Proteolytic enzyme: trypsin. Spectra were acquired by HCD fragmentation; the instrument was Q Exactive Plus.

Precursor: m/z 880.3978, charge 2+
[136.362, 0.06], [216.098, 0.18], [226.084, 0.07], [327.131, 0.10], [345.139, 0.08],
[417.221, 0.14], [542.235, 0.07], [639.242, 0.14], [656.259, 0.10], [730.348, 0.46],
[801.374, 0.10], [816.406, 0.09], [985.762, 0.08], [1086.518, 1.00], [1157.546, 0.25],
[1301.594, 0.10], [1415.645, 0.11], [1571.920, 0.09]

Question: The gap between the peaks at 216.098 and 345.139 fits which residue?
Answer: The gap amounts to 129.041; the matching residue is glutamate (E) at residue mass 129.043.

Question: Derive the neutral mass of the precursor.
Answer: 1758.781 Da, the result of (m/z minus 1.00728) times 2.

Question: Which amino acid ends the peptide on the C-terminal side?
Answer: That is arginine (R).

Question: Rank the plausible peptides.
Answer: NTENGSAPSTAPTDQNR, 99%

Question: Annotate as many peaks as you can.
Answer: y3 at 417.22; y6 at 730.35; y7 at 801.37; y10 at 1086.52; y11 at 1157.55; y13 at 1301.59; y14 at 1415.65; b2 at 216.10; b3 at 345.14; b3-H2O at 327.13; b7-H2O at 656.26

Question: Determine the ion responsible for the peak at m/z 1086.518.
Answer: Ion: y10. m/z: 1086.518. Corresponds to the last 10 residues (PSTAPTDQNR), charge 1+.

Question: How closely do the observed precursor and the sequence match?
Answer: By calculation the m/z is 880.3957, which means an error of +2.4 ppm.